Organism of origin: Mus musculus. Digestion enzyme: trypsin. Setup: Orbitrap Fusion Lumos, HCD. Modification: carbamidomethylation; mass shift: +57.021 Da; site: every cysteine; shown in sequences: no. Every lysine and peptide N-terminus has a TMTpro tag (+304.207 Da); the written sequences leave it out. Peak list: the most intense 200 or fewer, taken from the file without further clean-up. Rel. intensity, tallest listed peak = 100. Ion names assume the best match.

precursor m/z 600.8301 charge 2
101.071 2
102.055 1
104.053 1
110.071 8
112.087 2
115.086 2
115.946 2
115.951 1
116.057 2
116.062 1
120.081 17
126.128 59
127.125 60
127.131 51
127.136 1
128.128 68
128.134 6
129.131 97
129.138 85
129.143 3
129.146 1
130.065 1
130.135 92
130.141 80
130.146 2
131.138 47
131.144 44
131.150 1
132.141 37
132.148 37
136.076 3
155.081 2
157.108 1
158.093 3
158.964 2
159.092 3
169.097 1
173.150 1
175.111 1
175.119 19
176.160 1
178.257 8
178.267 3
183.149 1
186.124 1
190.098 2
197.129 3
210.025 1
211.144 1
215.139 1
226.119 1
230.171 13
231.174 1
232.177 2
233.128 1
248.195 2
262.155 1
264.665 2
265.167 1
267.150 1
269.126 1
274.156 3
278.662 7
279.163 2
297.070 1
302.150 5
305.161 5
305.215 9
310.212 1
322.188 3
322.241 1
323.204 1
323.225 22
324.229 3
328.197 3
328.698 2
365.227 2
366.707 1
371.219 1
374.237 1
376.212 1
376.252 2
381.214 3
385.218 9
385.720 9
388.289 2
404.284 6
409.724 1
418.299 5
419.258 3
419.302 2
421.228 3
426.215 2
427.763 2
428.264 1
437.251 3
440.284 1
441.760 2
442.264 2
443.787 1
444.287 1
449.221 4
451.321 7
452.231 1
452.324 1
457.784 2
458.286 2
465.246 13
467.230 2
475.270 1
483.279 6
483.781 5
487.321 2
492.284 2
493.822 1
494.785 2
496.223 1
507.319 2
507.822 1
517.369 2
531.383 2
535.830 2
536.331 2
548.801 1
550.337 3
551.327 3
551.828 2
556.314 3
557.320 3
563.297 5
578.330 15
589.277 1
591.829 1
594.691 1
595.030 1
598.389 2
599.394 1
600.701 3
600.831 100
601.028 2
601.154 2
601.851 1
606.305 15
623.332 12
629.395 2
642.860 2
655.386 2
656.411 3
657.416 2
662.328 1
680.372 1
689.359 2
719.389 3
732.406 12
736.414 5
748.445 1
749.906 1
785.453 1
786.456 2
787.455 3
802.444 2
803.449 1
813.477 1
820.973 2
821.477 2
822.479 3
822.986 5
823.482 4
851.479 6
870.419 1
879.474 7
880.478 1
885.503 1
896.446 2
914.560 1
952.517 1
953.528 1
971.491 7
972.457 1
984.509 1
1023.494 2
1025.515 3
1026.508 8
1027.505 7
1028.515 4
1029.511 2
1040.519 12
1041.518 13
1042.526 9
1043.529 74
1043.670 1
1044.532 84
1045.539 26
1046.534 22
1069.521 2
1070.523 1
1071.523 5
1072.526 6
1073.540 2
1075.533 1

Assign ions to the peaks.
parent++ (600.831) | reporter ion (129.131) | reporter ion (130.135) | reporter ion (129.138) | reporter ion (130.141) | reporter ion (128.128) | reporter ion (127.125) | reporter ion (126.128) | reporter ion (127.131) | reporter ion (131.138) | reporter ion (131.144) | reporter ion (132.141) | reporter ion (132.148) | y1 (175.119) | imm F (120.081) | y5-NH3 (606.305) | b2 (578.330) | b1 (465.246) | b4 (732.406) | y5 (623.332) | tag ion (305.215) | b5 (879.474) | reporter ion (128.134) | a5 (851.479) | y2-NH3 (305.161) | internal PGF (302.150) | y6 (736.414) | internal PGFF (449.221) | a2 (550.337) | y1-NH3 (158.093) | y2 (322.188) | y6-NH3 (719.389) | a1 (437.251) | reporter ion (129.143) | reporter ion (130.146) | imm R-NH3 (112.087) | y3-NH3 (452.231) | reporter ion (129.146) | y1-H2O (157.108) | reporter ion (127.136) | parent-H2O++ (591.829) | b5 M+1 (880.478) | reporter ion (131.150)

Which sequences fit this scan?
CLPGFFR
Reliability: 0.90

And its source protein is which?
Laminin subunit alpha-5 (Lama5, Q61001), residues 413 to 419.

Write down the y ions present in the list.
y1, y2, y5 and y6.

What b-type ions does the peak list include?
b1, b2, b4 and b5.

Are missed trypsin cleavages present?
None were missed.